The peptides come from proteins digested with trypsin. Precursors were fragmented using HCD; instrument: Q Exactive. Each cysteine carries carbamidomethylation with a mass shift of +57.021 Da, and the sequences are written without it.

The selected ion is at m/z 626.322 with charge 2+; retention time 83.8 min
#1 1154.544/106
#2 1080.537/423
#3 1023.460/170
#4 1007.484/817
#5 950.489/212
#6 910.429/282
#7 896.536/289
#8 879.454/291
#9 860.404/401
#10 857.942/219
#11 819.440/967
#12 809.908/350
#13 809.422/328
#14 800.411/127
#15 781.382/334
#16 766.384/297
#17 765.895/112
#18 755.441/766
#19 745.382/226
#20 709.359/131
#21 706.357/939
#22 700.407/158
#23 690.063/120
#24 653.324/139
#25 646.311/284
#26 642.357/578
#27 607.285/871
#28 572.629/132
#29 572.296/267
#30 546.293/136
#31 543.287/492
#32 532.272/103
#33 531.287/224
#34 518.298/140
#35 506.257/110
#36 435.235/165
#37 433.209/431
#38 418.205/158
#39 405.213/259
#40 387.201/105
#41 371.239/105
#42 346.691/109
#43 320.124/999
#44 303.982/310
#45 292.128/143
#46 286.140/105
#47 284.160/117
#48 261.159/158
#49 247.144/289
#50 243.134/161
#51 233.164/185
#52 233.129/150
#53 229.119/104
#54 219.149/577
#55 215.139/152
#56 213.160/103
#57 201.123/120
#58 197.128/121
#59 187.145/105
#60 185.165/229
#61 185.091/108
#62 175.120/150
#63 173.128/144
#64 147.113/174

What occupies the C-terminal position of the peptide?
R = arginine.

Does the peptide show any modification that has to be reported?
Yes, this peptide has oxidation on M10.

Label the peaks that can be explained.
y1 +R 175.12
y3 +LM[Oxidation] 435.24
y5 +GD 607.29
y6 +V 706.36
y7 +L 819.44
b3 +GDF 320.12
b4 +I 433.21
b5 +L 546.29
y3-64 371.24
y5-64 543.29
y6-64 642.36
y7-64 755.44
a3 292.13
a4 405.21
a5 518.30
int GDL 286.14

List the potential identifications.
- GDFILVGDLM[Oxidation]R (99%)
Probable second peptide in the scan: YPSLSLHGIEGAFSGSGAK (3+, m/z 626.65): y1 147.11, y6 506.26, y7 653.32, y9 781.38, y10 910.43, y12 1080.54